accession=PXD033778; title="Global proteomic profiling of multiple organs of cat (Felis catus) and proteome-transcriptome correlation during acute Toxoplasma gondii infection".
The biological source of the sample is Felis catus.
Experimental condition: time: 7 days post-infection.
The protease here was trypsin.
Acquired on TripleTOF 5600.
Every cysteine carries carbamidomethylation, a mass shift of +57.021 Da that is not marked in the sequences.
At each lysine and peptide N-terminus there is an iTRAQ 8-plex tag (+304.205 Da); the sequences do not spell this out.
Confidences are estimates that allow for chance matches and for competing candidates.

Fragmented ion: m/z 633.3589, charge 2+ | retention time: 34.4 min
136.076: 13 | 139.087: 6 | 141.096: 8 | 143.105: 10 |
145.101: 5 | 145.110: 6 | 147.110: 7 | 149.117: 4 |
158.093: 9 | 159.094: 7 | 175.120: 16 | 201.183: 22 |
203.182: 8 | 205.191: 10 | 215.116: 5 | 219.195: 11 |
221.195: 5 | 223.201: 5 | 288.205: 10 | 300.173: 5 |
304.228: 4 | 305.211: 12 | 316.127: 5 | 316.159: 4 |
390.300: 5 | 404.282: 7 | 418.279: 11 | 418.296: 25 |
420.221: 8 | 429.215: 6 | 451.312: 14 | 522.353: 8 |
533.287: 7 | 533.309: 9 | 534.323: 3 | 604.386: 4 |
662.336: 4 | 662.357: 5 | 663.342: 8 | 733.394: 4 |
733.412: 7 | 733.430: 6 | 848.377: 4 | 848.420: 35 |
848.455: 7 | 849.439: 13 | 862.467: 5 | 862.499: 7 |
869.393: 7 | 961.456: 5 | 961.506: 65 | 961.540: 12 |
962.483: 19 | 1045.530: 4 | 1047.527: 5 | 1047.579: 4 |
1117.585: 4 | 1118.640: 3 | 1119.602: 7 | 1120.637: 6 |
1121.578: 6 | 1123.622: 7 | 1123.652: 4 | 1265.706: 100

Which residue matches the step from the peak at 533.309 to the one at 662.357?
The two peaks differ by 129.048; this matches glutamate (E), residue mass 129.043.

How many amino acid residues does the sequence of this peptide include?
Peptide length = 8 residues.

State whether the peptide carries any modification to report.
Negative.

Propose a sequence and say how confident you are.
LWEISTGR (high, 99%)

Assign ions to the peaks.
y7 = 848.420, b1 = 418.296, y1 = 175.120, y5 = 533.309, y1-NH3 = 158.093, y4 = 420.221, Imm-W = 159.094, b3 = 733.412, internal WEI = 429.215, y6 = 662.357, a1 = 390.300, y2-NH3 = 215.116, y3-NH3 = 316.159, b2 = 604.386

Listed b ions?
b1, b2 and b3.

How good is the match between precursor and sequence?
The m/z should be 633.3614 in theory, so the error is -3.9 ppm.

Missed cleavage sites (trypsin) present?
Missed sites: 0.

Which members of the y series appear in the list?
y1, y4, y5, y6 and y7.